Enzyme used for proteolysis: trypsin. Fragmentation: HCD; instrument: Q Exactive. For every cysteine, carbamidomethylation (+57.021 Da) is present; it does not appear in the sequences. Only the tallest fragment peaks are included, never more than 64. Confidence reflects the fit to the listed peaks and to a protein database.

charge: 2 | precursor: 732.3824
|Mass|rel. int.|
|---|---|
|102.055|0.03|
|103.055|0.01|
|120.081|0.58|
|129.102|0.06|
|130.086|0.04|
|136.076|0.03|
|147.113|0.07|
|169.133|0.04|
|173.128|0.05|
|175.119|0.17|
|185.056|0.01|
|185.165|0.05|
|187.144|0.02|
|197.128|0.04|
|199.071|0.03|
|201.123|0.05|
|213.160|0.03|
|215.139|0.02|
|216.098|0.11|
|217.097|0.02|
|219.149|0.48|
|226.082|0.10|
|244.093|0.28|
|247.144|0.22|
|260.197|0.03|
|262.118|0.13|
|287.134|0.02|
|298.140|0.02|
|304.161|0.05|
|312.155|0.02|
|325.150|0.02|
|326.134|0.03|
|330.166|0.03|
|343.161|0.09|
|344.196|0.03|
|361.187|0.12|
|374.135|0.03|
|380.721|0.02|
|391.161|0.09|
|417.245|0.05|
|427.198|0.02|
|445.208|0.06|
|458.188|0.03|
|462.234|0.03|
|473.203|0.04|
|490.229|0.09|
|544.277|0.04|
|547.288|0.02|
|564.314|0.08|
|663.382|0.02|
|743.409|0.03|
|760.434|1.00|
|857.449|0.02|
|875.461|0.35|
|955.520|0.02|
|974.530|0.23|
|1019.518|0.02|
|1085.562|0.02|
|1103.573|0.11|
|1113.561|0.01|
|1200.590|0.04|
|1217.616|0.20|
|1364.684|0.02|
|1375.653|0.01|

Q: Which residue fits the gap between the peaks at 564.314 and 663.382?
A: Observed difference: 99.068. Matching residue: valine (V). Residue mass: 99.068.

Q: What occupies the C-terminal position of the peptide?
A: R (arginine).

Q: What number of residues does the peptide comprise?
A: It has 12 residues.

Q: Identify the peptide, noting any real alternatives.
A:
1. VFNEVDPVFLER - 0.99

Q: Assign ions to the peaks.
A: y6 at 760.434; imm F at 120.081; a2 at 219.149; y7 at 875.461; int NE at 244.093; y8 at 974.530; b2 at 247.144; y10 at 1217.616; y1 at 175.119; int FN at 262.118; b3 at 361.187; int NE-CO at 216.098; y9 at 1103.573; int NE-H2O at 226.082; b4 at 490.229; int FNE at 391.161; int NEV at 343.161; y4 at 564.314; y3 at 417.245; y2 at 304.161; b4-NH3 at 473.203; int PV at 197.128; int PV-CO at 169.133; y10-NH3 at 1200.590; imm E at 102.055; int PVF at 344.196; a4 at 462.234; y6-NH3 at 743.409; int NEVD at 458.188; int NEV-H2O at 325.150; y6(2+) at 380.721; y5 at 663.382; y9-H2O at 1085.562; int VDP at 312.155; y11 at 1364.684; y2-NH3 at 287.134; y4-NH3 at 547.288; y7-H2O at 857.449